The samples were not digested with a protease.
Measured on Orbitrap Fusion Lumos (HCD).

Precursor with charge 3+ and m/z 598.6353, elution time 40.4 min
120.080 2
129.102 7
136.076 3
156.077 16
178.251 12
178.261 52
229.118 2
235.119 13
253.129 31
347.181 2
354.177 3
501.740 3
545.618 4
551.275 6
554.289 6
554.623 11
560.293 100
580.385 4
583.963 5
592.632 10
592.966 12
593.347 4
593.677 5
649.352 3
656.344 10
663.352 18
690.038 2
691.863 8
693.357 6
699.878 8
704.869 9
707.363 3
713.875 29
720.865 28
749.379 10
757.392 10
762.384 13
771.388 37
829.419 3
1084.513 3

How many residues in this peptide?
15 residues long.

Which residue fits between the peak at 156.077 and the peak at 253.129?
The observed gap, 97.052, agrees with the residue mass of proline (P), 97.053.

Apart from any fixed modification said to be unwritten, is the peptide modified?
No, none.

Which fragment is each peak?
560.293 is y14 3+, 771.388 is b13 2+, 253.129 is y2, 720.865 is b12 2+, 156.077 is y1, 762.384 is b13-H2O 2+, 235.119 is y2-H2O, 592.966 is parent-NH3 3+, 592.632 is parent-H2O 3+, 656.344 is b11 2+, 693.357 is y6, 551.275 is b9 2+, 136.076 is Y immonium, 354.177 is y3, 501.740 is b8 2+, 347.181 is y6 2+

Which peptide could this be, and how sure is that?
DPANRRYEVPLETPH
Est. probability: 99%